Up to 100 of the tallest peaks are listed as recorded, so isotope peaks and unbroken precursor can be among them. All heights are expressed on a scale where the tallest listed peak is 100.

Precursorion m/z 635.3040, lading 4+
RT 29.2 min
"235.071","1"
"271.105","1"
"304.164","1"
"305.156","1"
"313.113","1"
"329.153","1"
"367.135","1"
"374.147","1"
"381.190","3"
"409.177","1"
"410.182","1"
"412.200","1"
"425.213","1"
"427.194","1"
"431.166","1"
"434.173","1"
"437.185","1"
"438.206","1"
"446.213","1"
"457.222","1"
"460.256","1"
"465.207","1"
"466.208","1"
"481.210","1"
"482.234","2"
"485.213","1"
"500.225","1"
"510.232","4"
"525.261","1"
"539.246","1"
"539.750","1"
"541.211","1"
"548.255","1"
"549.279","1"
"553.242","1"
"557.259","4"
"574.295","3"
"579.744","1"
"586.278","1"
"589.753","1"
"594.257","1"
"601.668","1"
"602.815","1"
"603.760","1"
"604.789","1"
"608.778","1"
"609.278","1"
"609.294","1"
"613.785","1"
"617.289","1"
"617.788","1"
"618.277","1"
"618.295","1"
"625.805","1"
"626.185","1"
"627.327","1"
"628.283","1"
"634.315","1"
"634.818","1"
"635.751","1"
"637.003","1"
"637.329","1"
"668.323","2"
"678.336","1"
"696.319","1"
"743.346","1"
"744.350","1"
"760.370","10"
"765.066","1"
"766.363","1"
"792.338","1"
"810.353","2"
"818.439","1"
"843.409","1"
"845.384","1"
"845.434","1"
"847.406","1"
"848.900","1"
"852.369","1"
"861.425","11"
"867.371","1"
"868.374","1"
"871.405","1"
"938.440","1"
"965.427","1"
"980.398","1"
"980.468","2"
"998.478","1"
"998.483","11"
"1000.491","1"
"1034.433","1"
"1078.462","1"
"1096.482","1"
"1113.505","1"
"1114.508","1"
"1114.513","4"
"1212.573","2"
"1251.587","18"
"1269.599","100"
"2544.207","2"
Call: none found

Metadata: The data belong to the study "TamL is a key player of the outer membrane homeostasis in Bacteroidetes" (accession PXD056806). The sample is from Flavobacterium johnsoniae. The sample: medium: CYE medium. Proteolytic enzyme: trypsin. Instrument used: timsTOF Pro.